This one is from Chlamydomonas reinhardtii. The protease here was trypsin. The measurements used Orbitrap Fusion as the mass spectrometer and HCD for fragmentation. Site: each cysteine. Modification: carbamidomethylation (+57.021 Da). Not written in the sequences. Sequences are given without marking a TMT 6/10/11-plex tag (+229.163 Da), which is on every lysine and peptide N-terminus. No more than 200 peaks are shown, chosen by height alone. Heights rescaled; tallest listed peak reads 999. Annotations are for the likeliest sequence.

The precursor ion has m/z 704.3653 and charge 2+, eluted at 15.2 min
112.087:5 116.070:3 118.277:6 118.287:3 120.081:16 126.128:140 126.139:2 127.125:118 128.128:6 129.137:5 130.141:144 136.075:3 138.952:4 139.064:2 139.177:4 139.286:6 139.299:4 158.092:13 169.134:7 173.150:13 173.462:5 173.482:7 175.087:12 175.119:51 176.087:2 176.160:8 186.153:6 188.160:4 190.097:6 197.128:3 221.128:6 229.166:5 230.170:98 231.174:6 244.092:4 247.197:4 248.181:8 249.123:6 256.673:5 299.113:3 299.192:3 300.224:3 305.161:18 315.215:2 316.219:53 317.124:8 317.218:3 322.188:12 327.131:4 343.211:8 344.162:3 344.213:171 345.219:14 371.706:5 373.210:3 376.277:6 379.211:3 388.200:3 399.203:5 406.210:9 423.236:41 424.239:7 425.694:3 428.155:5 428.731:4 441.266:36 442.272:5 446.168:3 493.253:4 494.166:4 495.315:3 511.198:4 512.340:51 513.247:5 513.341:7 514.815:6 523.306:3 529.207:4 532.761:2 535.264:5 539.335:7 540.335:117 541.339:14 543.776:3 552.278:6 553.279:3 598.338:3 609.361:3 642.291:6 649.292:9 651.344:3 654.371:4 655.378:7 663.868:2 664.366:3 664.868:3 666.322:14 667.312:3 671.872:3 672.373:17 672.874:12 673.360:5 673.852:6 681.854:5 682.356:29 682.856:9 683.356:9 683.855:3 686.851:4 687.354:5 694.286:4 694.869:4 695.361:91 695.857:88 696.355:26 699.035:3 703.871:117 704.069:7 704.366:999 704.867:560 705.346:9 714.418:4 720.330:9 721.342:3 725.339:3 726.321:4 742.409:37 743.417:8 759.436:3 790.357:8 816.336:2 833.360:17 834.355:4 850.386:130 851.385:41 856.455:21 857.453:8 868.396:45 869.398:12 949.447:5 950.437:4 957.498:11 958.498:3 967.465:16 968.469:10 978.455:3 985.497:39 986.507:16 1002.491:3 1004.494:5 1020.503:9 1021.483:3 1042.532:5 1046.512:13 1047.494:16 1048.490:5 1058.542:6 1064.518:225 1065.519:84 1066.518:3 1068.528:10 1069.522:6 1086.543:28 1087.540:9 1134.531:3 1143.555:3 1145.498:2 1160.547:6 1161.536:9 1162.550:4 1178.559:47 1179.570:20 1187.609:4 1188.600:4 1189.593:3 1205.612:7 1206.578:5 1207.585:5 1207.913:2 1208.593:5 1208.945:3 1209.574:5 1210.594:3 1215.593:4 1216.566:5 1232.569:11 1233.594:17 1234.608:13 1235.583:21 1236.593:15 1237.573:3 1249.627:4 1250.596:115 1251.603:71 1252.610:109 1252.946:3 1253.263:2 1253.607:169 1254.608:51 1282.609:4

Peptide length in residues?
9 residues.

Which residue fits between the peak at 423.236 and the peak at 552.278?
It works out to 129.042, which fits glutamate (E) (residue mass 129.043).

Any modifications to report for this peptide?
Modified: yes (oxidation on W4).

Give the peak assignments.
175.119 [y1 +R], 322.188 [y2 +F], 423.236 [y3 +T], 552.278 [y4 +E], 666.322 [y5 +N], 868.396 [y6 +W[+15.9949]], 967.465 [y7 +V], 1064.518 [y8 +P], 532.761 [y8++], 344.213 [b1 +N], 441.266 [b2 +P], 540.335 [b3 +V], 742.409 [b4 +W[+15.9949]], 856.455 [b5 +N], 985.497 [b6 +E], 1086.543 [b7 +T], 158.092 [y1-NH3], 305.161 [y2-NH3], 406.210 [y3-NH3], 649.292 [y5-NH3], 850.386 [y6-H2O], 425.694 [y6-H2O++], 949.447 [y7-H2O], 950.437 [y7-NH3], 1046.512 [y8-H2O], 1047.494 [y8-NH3], 523.306 [b3-NH3], 1068.528 [b7-H2O], 1215.593 [b8-H2O], 316.219 [a1], 512.340 [a3], 714.418 [a4], 957.498 [a6], 1058.542 [a7], 695.361 [precursor-H2O++], 704.366 [precursor++], 169.134 [internal PV-CO], 197.128 [internal PV], 221.128 [internal TF-CO], 244.092 [internal NE], 249.123 [internal TF], 317.124 [internal W[+15.9949]N], 399.203 [internal PVW[+15.9949]], 428.155 [internal W[+15.9949]NE-H2O], 446.168 [internal W[+15.9949]NE], 513.247 [internal PVW[+15.9949]N], 642.291 [internal PVW[+15.9949]NE], 112.087 [R-NH3 immonium], 120.081 [F immonium], 230.170 [whole tag], 126.128 [reporter ion], 127.125 [reporter ion], 128.128 [reporter ion], 129.137 [reporter ion], 130.141 [reporter ion], 231.174 [whole tag 13C], 317.218 [a1 13C], 345.219 [b1 13C], 424.239 [y3 13C], 442.272 [b2 13C], 513.341 [a3 13C], 541.339 [b3 13C], 553.279 [y4 13C], 695.857 [precursor-H2O++ 13C], 696.355 [precursor-H2O++ 13C2], 704.867 [precursor++ 13C], 743.417 [b4 13C], 851.385 [y6-H2O 13C], 857.453 [b5 13C], 869.398 [y6 13C], 958.498 [a6 13C], 968.469 [y7 13C], 986.507 [b6 13C], 1048.490 [y8-NH3 13C], 1065.519 [y8 13C], 1066.518 [y8 13C2], 1087.540 [b7 13C]

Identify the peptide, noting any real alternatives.
#1 NPVW[+15.9949]NETFR (90%)

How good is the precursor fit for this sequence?
Theory gives m/z 704.3646; the error is then +1.1 ppm.

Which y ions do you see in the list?
y1, y2, y3, y4, y5, y6, y7 and y8.

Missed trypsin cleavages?
Count: 0.